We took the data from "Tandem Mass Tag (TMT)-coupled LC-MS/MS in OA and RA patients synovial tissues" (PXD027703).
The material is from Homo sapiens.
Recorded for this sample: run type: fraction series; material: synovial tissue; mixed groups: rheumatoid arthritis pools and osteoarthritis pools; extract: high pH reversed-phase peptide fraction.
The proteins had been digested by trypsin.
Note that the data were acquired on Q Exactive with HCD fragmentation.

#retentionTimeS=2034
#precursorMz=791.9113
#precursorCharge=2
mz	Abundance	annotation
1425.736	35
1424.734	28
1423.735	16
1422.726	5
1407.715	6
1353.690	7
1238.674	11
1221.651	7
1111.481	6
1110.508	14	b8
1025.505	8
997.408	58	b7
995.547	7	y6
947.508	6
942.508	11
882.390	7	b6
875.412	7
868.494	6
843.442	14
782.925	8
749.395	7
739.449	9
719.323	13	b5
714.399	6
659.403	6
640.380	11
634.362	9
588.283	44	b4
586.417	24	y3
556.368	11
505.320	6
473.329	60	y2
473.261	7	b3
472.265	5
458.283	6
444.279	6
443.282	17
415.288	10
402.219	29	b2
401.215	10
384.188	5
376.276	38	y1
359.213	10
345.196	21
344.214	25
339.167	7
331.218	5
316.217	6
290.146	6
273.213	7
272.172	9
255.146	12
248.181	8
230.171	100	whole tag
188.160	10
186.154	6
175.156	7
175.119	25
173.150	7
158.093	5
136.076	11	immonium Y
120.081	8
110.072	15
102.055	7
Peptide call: [TMT6plex]-GDADMYDLPK[TMT6plex] - near certain
Formula: C64[13C]8H113N13[15N]2O22S; Monoisotopic mass: 1581.8114 Da; Bond coverage: 8 of 9; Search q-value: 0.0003; Protein: Emerin (EMD, P50402); Residues: 69-78; Observed mass: 1581.808 Da